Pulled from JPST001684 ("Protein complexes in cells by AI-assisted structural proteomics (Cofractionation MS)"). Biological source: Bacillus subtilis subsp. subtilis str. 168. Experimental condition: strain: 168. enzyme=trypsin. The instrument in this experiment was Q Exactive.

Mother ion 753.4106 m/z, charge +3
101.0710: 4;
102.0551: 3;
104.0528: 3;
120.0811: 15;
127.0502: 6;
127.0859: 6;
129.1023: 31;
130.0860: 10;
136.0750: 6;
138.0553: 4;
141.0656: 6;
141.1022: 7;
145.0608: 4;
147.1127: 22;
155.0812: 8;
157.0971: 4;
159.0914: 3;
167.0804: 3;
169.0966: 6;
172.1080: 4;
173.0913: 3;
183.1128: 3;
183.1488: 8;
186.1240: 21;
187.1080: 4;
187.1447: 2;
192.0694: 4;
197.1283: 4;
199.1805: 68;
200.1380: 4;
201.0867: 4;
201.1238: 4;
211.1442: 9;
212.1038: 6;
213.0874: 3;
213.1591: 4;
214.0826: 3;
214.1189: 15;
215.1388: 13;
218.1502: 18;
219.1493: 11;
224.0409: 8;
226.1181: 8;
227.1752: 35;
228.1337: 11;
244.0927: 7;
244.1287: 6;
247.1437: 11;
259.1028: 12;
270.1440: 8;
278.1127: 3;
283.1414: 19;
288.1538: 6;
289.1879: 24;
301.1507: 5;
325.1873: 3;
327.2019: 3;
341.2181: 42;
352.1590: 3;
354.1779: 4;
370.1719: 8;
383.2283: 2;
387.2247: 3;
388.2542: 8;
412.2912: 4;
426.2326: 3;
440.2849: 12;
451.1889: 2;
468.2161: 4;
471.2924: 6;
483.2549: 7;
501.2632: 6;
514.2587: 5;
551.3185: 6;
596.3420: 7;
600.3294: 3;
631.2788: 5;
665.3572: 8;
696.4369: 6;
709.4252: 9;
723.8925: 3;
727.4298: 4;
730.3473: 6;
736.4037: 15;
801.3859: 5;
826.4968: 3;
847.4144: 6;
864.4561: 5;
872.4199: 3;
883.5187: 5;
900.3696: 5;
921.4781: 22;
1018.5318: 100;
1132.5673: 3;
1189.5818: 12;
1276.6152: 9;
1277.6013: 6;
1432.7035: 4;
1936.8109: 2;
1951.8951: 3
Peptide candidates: {"IINVSSIVGVSGNPGQANYVAAK": "near certain, 99%"}
Modified residues: none
Intensity explained: 76%
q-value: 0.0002
Taxon: Bacillus subtilis
Neutral mass: 2257.210 Da
Explained peaks: 101.07 -> immonium Q, 127.05 -> int SG-H2O, 127.09 -> int PG-CO, 129.10 -> y(1)-H2O, 130.09 -> y(1)-NH3, 136.08 -> immonium Y, 145.06 -> int SG, 147.11 -> y(1), 155.08 -> int PG, 157.10 -> int VG, 169.10 -> int VS-H2O, 186.12 -> int NV-CO, 187.11 -> int VS, 199.18 -> a(2), 200.14 -> y(2)-H2O, 201.12 -> y(2)-NH3, 212.10 -> int NP, 213.16 -> int IV, 214.12 -> int NV, 218.15 -> y(2), 226.12 -> int GVS-H2O, 227.18 -> b(2), 228.13 -> int IN, 244.13 -> int GVS, 259.10 -> int SGN, 270.14 -> int SSI-H2O, 278.11 -> int NY, 283.14 -> int PGQ, 288.15 -> int SSI, 289.19 -> y(3), 301.15 -> int NVS, 327.20 -> int INV, 341.22 -> b(3), 354.18 -> int PGQA, 387.22 -> int VSSI, 388.25 -> y(4), 412.29 -> a(4), 440.28 -> b(4), 468.22 -> int PGQAN, 501.26 -> y(10)-NH3^2, 551.32 -> y(5), 596.34 -> b(6)-H2O, 631.28 -> int PGQANY, 665.36 -> y(6), 709.43 -> b(7)-H2O, 727.43 -> b(7), 736.40 -> y(7), 826.50 -> b(8), 847.41 -> y(8)-NH3, 864.46 -> y(8), 883.52 -> b(9), 921.48 -> y(9), 1018.53 -> y(10), 1132.57 -> y(11), 1189.58 -> y(12), 1276.62 -> y(13), 1432.70 -> y(15)